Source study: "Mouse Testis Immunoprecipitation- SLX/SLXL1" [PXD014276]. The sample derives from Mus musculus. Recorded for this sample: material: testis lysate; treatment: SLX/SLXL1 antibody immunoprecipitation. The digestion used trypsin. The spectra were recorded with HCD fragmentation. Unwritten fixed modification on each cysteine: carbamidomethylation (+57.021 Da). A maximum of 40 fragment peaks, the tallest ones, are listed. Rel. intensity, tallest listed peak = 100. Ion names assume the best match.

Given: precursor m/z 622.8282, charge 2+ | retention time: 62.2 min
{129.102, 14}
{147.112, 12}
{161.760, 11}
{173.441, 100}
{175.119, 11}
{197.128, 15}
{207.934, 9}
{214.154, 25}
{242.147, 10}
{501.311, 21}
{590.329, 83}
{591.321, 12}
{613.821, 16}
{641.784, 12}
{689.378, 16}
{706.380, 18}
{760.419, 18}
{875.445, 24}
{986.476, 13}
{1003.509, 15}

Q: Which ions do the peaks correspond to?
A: y1 = 147.112; y6 = 689.378; y7 = 760.419; y8 = 875.445; y9 = 1003.509; b2 = 242.147; y1-H2O = 129.102; y9-NH3 = 986.476; a2 = 214.154; precursor-H2O²⁺ = 613.821

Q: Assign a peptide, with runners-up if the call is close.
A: QLQDAVTNVEK - 99%